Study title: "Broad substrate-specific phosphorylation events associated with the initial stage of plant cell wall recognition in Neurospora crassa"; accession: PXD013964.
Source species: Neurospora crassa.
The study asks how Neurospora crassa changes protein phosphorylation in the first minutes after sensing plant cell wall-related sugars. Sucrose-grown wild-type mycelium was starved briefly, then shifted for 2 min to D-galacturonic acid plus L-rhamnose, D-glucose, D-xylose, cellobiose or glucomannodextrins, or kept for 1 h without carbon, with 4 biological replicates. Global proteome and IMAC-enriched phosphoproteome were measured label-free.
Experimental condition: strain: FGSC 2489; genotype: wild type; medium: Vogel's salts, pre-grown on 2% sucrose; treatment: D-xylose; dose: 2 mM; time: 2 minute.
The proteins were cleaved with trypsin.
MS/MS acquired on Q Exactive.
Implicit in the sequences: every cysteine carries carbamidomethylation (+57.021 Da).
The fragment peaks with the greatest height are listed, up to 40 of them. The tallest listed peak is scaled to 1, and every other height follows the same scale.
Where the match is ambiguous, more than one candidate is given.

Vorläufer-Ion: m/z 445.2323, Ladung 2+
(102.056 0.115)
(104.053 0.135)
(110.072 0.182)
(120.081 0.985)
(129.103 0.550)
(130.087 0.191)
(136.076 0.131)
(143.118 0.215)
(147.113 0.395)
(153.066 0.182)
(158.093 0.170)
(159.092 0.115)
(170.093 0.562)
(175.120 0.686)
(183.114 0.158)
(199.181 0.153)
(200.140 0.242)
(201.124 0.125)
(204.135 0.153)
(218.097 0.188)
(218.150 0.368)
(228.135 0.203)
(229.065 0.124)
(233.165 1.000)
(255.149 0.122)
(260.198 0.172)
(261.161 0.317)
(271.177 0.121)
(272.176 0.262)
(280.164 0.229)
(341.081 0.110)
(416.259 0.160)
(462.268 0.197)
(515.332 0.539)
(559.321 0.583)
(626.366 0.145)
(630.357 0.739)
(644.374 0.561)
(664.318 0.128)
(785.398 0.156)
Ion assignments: 175.120: y1 | 416.259: y3 | 515.332: y4 | 644.374: y5 | 158.093: y1-NH3 | 271.177: y2-NH3 | 626.366: y5-H2O | 229.065: b2-NH3 | 218.097: a2 | 102.056: immonium E | 104.053: immonium M
ID: NMEVQLR
Match confidence: 99%
PTMs: none | Molecular formula: C36H64N12O12S | Error: +1.5 ppm | Intensity explained: 25% | Bond coverage: 4 of 6 | Stretches of unproven order: N1-M2, Q5-L6